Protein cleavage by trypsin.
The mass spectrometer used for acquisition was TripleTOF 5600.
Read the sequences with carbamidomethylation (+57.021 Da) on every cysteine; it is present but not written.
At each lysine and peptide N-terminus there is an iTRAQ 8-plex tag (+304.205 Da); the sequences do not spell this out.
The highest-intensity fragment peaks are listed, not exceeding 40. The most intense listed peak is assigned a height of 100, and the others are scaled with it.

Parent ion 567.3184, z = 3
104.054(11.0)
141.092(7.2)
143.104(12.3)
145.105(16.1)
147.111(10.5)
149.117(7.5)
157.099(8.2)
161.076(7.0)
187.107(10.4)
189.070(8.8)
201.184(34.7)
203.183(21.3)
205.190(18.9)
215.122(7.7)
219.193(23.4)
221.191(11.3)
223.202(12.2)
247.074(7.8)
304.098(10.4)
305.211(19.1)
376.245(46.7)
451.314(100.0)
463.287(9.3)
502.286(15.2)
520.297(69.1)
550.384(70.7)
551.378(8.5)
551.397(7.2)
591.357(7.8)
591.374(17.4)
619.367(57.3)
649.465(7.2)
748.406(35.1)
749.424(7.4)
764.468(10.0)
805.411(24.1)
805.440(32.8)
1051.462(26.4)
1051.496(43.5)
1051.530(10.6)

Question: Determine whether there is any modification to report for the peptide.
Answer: Nope.

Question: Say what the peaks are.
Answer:
imm(M): 104.05
internal GM: 189.07
internal MD: 247.07
whole tag: 305.21
b1: 376.25
y1: 451.31
b2: 463.29
b3-18: 502.29
b3: 520.30
y2: 550.38
a4: 591.37
b4: 619.37
y3: 649.47
b5: 748.41
y4: 764.47
b6: 805.44
b8: 1051.50

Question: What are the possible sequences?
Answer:
* ASGVEGMDVVK (99%)

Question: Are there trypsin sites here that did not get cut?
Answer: No, none.

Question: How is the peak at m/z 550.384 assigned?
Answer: mz=550.384; ion=y2; description=the last 2 residues (VK), charge 1+

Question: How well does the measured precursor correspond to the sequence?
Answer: The calculated m/z equals 567.3218; accordingly, the error equals -6.0 ppm.

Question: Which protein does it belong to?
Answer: hexokinase (HK1, A0ABI7Y7U3), residues 316 to 326.